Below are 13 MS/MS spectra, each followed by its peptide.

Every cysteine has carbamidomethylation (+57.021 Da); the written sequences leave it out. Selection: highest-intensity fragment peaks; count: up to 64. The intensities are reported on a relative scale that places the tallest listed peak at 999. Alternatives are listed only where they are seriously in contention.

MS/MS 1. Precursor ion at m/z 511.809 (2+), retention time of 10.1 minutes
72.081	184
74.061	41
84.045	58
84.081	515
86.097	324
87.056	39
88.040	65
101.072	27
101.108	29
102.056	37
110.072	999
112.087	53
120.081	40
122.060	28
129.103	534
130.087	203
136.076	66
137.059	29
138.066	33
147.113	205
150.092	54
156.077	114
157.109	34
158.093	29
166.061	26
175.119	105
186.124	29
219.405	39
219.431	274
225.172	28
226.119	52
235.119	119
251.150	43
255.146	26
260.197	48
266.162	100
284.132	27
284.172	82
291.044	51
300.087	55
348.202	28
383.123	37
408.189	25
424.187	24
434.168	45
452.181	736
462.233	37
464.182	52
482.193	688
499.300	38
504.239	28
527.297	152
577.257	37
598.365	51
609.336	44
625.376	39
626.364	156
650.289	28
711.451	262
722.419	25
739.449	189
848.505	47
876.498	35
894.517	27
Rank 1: RLQEVLHK
How sure: near certain, 99%
Ions assigned:
immonium H	110.07
y1-H2O	129.10
immonium K-NH3	84.08
immonium L/I	86.10
a6	711.45
y1	147.11
y1-NH3	130.09
b6	739.45
immonium V	72.08
b5	626.36
b4	527.30
y2-H2O	266.16
y2	284.17
immonium E-H2O	84.05
immonium R-NH3	112.09
a5	598.37
y7-H2O	848.51
b5-NH3	609.34
y5	625.38
a4	499.30
immonium E	102.06
b7	876.50
immonium K	101.11
immonium Q	101.07
b4-H2O^2	255.15
b6-NH3	722.42

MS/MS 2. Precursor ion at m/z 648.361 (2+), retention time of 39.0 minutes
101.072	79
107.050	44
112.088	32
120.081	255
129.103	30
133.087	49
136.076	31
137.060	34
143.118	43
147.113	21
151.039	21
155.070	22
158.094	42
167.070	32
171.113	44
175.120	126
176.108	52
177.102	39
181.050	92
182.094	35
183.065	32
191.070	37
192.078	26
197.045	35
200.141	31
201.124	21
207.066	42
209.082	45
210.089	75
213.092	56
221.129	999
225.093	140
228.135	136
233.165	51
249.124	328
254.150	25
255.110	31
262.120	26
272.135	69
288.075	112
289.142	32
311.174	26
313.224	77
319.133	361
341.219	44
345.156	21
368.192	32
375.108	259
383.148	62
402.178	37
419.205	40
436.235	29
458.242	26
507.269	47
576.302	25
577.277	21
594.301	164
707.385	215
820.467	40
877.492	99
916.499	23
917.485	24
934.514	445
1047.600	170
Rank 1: TFIGGIISAFNR
How sure: near certain, 99%
Ions assigned:
a2	221.13
y9	934.51
b2	249.12
immonium F	120.08
y6	707.39
y10	1047.60
y5	594.30
int(IGG)	228.14
y1	175.12
y8	877.49
y2-NH3	272.14
y4	507.27
int(IG)	171.11
int(IGGI)	341.22
int(IG-CO)	143.12
y1-NH3	158.09
y3-NH3	419.21
y7	820.47
immonium R-NH3	112.09
y3	436.24
int(FN)	262.12
b5-H2O	458.24
y9-NH3	917.49
y9-H2O	916.50
y5-NH3	577.28
int(IS)	201.12

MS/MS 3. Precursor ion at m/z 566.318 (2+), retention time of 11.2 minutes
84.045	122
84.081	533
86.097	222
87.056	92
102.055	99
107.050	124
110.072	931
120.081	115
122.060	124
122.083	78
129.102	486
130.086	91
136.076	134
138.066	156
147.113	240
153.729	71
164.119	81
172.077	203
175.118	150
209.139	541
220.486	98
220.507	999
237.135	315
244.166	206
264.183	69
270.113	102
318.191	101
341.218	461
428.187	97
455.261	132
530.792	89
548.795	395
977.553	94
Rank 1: HVVNVQNPPK
How sure: near certain, 99%
Ions assigned:
immonium H	110.07
a2	209.14
immonium K-NH3	84.08
y1-H2O	129.10
y3	341.22
b2	237.14
y1	147.11
y2	244.17
y4	455.26
immonium Q-NH3	84.05
b3-H2O	318.19
immonium N	87.06
y1-NH3	130.09

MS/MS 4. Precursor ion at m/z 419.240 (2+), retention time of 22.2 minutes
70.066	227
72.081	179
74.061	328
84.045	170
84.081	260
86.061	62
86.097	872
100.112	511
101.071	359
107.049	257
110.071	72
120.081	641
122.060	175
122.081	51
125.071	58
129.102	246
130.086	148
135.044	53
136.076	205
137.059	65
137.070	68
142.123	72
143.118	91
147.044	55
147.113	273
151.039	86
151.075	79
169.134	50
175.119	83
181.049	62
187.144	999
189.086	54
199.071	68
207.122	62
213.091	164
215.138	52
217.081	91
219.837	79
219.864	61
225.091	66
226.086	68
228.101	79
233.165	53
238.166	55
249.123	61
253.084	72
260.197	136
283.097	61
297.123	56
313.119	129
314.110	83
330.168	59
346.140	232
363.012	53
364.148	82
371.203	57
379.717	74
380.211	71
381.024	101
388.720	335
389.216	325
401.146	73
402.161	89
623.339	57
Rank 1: TLDTFIK
How sure: very likely, 90%
Ions assigned:
a2	187.14
immonium L/I	86.10
immonium F	120.08
a1	74.06
y1	147.11
immonium K-NH3	84.08
y1-H2O	129.10
int(DTF-H2O)	346.14
y1-NH3	130.09
y2	260.20
int(DTF)	364.15
b3	330.17
y5	623.34
b2	215.14

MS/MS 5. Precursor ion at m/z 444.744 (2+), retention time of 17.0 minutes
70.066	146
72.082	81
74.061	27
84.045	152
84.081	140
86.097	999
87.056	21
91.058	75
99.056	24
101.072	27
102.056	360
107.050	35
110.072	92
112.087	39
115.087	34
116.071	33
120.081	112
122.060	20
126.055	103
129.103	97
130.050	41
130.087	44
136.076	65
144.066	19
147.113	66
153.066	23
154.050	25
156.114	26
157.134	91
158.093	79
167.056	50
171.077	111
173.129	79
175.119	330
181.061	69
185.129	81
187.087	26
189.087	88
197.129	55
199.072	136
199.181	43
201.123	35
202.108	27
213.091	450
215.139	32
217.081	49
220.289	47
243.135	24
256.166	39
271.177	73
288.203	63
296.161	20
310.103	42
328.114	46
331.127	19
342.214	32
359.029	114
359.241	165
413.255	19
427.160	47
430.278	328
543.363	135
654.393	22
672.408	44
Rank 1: ESELAAIR
How sure: near certain, 99%
Ions assigned:
immonium L/I	86.10
a1	102.06
y1	175.12
y4	430.28
y3	359.24
immonium E-H2O	84.05
b2-H2O	199.07
y5	543.36
int(LA-CO)	157.13
a2	189.09
int(LA)	185.13
y1-NH3	158.09
y2-NH3	271.18
y2	288.20
b2	217.08
b3-H2O	328.11
y6	672.41
int(LAA)	256.17
immonium R-NH3	112.09
y3-NH3	342.21
int(EL-CO)	215.14
int(EL)	243.14
y6-H2O	654.39
y4-NH3	413.26

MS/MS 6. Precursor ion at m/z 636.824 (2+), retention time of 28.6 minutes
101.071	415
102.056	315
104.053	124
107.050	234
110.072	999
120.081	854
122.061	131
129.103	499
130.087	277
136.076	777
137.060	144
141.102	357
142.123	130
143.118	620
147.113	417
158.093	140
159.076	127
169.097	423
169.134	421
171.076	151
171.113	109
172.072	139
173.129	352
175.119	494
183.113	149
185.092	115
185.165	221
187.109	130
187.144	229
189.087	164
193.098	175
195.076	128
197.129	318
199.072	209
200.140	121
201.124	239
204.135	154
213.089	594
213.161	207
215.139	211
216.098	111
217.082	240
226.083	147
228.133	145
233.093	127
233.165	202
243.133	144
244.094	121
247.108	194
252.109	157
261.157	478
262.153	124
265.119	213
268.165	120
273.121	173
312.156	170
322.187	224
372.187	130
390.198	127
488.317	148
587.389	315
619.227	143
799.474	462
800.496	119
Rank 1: [+42.0106]-TSENPDVLLSR
How sure: very likely, 90%
Ions assigned:
b2-H2O	213.09
y1	175.12
y7	799.47
immonium E	102.06
y5	587.39
y4	488.32
y1-NH3	158.09
y2	262.15

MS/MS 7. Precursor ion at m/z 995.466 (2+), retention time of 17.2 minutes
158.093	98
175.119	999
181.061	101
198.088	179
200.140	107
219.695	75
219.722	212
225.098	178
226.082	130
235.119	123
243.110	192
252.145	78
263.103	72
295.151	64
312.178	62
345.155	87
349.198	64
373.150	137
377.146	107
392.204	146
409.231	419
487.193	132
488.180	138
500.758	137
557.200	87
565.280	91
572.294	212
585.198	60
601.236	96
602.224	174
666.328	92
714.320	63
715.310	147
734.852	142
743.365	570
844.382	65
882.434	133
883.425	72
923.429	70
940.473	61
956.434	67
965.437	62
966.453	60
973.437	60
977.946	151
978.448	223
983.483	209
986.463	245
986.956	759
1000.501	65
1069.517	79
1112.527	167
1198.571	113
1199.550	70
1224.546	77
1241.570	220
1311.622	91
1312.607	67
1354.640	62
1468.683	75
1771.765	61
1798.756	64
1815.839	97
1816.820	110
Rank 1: QNFDNIEETGNRYPHR
How sure: near certain, 99%
Ions assigned:
y1	175.12
parent-NH3^2	986.96
y12^2	743.37
y3	409.23
parent-H2O^2	986.46
y10-NH3	1241.57
y4	572.29
y8-NH3	983.48
b2	243.11
b2-H2O	225.10
b5-NH3	602.22
y9-NH3	1112.53
b6-NH3	715.31
y3-NH3	392.20
y12-NH3^2	734.85
b4-NH3	488.18
b3-NH3	373.15
y8^2	500.76
y7-NH3	882.43
b4-H2O	487.19
b2-NH3	226.08
int(PH)	235.12
int(NFD)	377.15
y1-NH3	158.09
b5-H2O	601.24
y9^2	565.28
y12-NH3	1468.68
int(FD)	263.10
y8	1000.50
y2-NH3	295.15
b6-H2O	714.32
y11-NH3	1354.64
y2	312.18

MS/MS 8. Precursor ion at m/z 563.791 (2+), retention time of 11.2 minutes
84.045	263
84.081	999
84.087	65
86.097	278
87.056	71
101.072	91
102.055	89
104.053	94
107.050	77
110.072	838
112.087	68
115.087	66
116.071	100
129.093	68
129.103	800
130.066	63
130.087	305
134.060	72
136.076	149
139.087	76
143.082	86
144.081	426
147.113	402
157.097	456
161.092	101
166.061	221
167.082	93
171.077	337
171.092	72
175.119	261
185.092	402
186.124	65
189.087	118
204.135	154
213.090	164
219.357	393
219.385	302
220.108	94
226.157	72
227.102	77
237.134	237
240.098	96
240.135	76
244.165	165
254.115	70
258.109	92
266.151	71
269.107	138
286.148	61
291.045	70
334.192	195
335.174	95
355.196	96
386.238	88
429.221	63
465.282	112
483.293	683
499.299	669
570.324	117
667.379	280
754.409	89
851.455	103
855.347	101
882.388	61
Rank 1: TSSPSPSPPAAK
How sure: near certain, 99%
Ions assigned:
immonium K-NH3	84.08
y1-H2O	129.10
y5	483.29
y1	147.11
b2-H2O	171.08
y1-NH3	130.09
y7	667.38
y7^2	334.19
b2	189.09
y6	570.32
y9	851.46
a2	161.09
b3-H2O	258.11
y8	754.41
y4	386.24
int(PAA)	240.14
int(PPA)	266.15

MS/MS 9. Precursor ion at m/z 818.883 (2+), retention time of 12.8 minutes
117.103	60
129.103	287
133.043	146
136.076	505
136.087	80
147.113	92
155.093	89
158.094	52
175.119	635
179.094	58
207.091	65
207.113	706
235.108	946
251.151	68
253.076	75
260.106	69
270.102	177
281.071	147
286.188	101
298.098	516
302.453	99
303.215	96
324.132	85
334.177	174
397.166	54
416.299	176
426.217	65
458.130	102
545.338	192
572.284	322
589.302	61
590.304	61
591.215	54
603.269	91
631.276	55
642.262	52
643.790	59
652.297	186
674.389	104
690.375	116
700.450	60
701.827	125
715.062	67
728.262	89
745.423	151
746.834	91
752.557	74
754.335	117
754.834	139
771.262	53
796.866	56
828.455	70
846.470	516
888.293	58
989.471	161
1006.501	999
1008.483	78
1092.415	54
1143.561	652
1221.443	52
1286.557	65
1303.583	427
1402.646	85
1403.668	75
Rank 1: AYVCHCTAEEIKR
How sure: near certain, 99%
Ions assigned:
y8	1006.50
b2	235.11
a2	207.11
y9	1143.56
y1	175.12
int(CH)	298.10
y7	846.47
immonium Y	136.08
y10	1303.58
y9^2	572.28
y4	545.34
y10^2	652.30
int(CH-CO)	270.10
y3	416.30
b3	334.18
y8-NH3	989.47
y6	745.42
immonium C(cam)	133.04
y11^2	701.83
y5	674.39
int(CHC)	458.13
y2-NH3	286.19
y2	303.22
y7-H2O	828.46
int(VC)	260.11
y10-NH3	1286.56
y10-NH3^2	643.79
b9	1092.42
int(VCH)	397.17
y1-NH3	158.09

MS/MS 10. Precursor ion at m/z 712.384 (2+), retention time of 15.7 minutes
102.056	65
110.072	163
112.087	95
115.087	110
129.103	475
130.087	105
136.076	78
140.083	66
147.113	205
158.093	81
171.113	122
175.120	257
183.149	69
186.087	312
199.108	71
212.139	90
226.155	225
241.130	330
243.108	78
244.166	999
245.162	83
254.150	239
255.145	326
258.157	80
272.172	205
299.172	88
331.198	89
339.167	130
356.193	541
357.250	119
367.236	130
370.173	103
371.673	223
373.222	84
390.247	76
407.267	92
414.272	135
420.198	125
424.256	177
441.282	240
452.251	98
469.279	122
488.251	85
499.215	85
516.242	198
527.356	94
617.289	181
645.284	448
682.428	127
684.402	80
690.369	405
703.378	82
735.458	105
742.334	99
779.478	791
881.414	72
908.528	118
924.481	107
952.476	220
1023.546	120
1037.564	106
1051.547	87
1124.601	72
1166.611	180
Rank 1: TREEEPPIVTPR
How sure: near certain, 99%
Ions assigned:
y7	779.48
y3-NH3	356.19
b5	645.28
b2-NH3	241.13
y2-NH3	255.15
y1	175.12
b6^2	371.67
b8	952.48
y2	272.17
b4	516.24
a5	617.29
y10	1166.61
y6	682.43
b7^2	420.20
int(TP-CO)	171.11
a9	1023.55
y8	908.53
a8	924.48
y9	1037.56
b3-NH3	370.17
b6	742.33
immonium R-NH3	112.09
int(PPIV)	407.27
b9	1051.55
a4	488.25
b4-NH3	499.22
y3	373.22
parent-H2O^2	703.38
y1-NH3	158.09
b2	258.16
y7^2	390.25
int(TP)	199.11
immonium E	102.06

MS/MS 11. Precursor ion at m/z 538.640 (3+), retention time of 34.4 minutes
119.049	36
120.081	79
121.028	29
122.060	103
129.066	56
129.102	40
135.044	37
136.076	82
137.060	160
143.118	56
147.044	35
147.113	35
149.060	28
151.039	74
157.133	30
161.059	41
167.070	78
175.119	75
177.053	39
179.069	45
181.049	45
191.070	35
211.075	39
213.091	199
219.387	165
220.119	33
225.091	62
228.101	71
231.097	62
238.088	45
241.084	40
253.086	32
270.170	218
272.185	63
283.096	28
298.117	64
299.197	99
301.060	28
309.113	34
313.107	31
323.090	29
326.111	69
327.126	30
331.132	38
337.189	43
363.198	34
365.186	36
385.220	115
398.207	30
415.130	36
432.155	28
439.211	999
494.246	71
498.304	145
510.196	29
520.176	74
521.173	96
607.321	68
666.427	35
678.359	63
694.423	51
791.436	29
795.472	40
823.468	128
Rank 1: RIDIPVELALMTSR
How sure: near certain, 99%
Ions assigned:
b4	498.30
b7	823.47
b3	385.22
y1	175.12
y4	494.25
y5	607.32
y6	678.36
b6	694.42
a7	795.47
a6	666.43
y3	363.20
y7	791.44

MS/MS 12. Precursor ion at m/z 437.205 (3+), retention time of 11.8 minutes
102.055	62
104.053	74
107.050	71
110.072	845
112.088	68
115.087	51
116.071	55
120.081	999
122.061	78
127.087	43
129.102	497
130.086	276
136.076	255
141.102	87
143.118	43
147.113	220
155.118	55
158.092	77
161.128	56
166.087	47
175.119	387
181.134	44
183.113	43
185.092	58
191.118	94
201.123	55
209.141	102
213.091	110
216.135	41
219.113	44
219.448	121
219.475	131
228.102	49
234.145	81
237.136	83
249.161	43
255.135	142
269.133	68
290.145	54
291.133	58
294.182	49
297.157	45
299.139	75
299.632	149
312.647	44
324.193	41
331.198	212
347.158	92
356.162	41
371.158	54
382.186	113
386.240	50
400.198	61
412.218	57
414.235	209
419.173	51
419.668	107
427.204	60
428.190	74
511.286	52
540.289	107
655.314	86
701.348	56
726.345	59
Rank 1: HVYHSSMSSFK
How sure: near certain, 99%
Ions assigned:
immonium F	120.08
immonium H	110.07
y1-H2O	129.10
y1-NH3	130.09
immonium Y	136.08
y1	147.11
b3-H2O	382.19
a2	209.14
b6-H2O^2	347.16
b2	237.14
immonium M	104.05
b4^2	269.13
b3	400.20
y2	294.18
b5^2	312.65
b6^2	356.16

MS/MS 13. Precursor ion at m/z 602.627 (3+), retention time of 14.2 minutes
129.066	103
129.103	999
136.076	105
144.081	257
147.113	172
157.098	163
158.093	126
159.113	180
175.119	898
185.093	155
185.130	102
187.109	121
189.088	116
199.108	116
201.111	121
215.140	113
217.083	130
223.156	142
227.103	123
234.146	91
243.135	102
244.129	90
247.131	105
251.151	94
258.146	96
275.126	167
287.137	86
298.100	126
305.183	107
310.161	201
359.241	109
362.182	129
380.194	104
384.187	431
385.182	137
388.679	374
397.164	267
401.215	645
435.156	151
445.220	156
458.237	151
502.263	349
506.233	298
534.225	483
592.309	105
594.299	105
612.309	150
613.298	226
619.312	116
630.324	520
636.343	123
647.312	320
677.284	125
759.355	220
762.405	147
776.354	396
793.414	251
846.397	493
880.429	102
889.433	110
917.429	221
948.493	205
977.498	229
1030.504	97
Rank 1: VCHHIELASEQTPER
How sure: near certain, 99%
Ions assigned:
y1	175.12
y3	401.22
y5	630.32
y7	846.40
b4	534.23
y3-NH3	384.19
b6	776.35
b6^2	388.68
y4	502.26
b5	647.31
a4	506.23
b3	397.16
y5-NH3	613.30
y8	917.43
y6	759.36
int(HH)	275.13
b7^2	445.22
int(CHH)	435.16
y5-H2O	612.31
int(HI-CO)	223.16
int(SE)	217.08
int(HIE-H2O)	362.18
y1-NH3	158.09
int(CH)	298.10
int(PE)	227.10
y3^2	201.11
int(SE-CO)	189.09
a5	619.31
int(TP)	199.11
int(IE-CO)	215.14
b7	889.43
int(HH-CO)	247.13
int(HIE)	380.19
int(IE)	243.14
int(LA)	185.13
y9	1030.50
int(HI)	251.15
y2-NH3	287.14

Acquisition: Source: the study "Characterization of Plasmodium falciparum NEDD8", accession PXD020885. The sample under study is from Saccharomyces cerevisiae. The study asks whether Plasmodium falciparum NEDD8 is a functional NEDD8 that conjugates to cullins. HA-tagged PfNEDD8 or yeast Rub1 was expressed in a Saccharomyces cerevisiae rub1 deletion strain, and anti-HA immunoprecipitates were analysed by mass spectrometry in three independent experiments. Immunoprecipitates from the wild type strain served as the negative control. Recorded for this sample: strain: BY4741; material: anti-HA immunoprecipitate of cell lysate; genotype: rub1 deletion expressing HA-tagged P. falciparum NEDD8; treatment: anti-HA immunoprecipitation; medium: YPD; extract: in-gel tryptic digest. The enzyme used for digestion was trypsin. Data were collected with HCD fragmentation on Q Exactive HF.